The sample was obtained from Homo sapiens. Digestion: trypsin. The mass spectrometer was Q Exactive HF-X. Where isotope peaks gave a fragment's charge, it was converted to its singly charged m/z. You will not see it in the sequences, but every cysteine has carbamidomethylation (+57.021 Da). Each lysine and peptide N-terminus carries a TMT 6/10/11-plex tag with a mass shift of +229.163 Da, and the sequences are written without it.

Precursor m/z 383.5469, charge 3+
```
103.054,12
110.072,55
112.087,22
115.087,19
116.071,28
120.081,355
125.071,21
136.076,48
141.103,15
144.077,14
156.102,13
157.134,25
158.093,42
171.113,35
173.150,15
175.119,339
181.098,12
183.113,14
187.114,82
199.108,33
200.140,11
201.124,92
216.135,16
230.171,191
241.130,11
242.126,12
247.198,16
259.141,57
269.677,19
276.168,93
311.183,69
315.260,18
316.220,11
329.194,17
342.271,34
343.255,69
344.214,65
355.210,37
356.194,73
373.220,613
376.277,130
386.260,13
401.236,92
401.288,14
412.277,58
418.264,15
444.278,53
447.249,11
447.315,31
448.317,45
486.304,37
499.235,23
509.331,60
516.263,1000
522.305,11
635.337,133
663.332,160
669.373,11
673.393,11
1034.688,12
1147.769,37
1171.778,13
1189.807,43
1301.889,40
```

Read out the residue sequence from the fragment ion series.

With a charge of 3+, the precursor at m/z 383.5469 amounts to 1147.619 Da as a neutral molecule.

Series: y; read from: C-terminus; start: water plus a proton (19.018):
y1 175.119: +156.101 = R
y2 276.168: +101.049 = T
y3 373.220: +97.052 = P
y4 486.304: +113.084 = L/I
From the last y ion to the whole peptide (MH+): 662.32 = an open gap

b ions: N-terminus first, starting mass one proton (1.007):
b1 344.214: +343.207 = N with the terminal +229.16
b2 401.236: +57.022 = G
b3 516.263: +115.027 = D
b4 663.332: +147.069 = F

The matched sequence, NGDFLPTR, has a theoretical mass of 1147.619 Da. Note that the steps do not separate L from I.

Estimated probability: 0.99
Ion assignments:
ion	m/z
immonium R-NH3	112.087
immonium F	120.081
y1-NH3	158.093
internal PT-CO	171.113
y1	175.119
internal PT-H2O	181.098
y3++	187.114
internal PT	199.108
intact tag	230.171
y2-NH3	259.141
y2	276.168
a1	316.220
b1	344.214
y3-H2O	355.210
y3-NH3	356.194
y3	373.220
b2	401.236
y4	486.304
b3-NH3	499.235
b3	516.263
a4	635.337
b4	663.332